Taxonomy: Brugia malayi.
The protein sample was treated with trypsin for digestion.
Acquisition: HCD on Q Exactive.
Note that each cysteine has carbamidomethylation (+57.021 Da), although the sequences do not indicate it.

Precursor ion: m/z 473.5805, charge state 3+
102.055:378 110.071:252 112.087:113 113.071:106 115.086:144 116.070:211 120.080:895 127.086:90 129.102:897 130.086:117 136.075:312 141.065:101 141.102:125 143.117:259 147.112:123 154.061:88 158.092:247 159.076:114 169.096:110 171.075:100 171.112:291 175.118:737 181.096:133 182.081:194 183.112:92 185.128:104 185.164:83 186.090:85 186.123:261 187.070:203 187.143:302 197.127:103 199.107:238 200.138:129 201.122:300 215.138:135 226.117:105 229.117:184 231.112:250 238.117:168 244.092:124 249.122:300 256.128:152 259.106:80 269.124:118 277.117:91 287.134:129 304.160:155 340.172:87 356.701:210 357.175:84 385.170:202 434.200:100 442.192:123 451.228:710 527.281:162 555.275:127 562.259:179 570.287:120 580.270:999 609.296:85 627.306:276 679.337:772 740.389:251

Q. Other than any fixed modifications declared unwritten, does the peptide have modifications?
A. Negative.

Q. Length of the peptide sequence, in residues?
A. Its length is 13 residues.

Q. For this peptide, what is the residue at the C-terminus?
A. R, that is, arginine.

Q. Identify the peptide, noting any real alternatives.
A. GKPTGEGIVEFER [99%]

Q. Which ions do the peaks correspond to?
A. 102.055 = imm. E, 112.087 = imm. R-NH3, 120.080 = imm. F, 141.065 = TG-H2O internal, 143.117 = GI-CO internal, 158.092 = y1-NH3, 159.076 = TG internal, 169.096 = b2-NH3, 171.112 = GI internal, 175.118 = y1, 181.096 = PT-H2O internal, 186.123 = b2, 187.070 = GE internal, 199.107 = PT internal, 201.122 = VE-CO internal, 226.117 = y3²⁺, 229.117 = VE internal, 238.117 = PTG-H2O internal, 244.092 = GEG internal, 249.122 = EF-CO internal, 256.128 = PTG internal, 259.106 = EF-H2O internal, 277.117 = EF internal, 287.134 = y2-NH3, 304.160 = y2, 340.172 = y5²⁺, 357.175 = GEGI internal, 385.170 = PTGE internal, 434.200 = y3-NH3, 442.192 = PTGEG internal, 451.228 = y3, 555.275 = PTGEGI internal, 562.259 = y4-H2O, 570.287 = b6, 580.270 = y4, 609.296 = b7-H2O, 627.306 = b7, 679.337 = y5, 740.389 = b8

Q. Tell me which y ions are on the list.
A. y1, y2, y3, y4 and y5.

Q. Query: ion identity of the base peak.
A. m/z 580.270 is y4: the last 4 residues (EFER), charge 1+.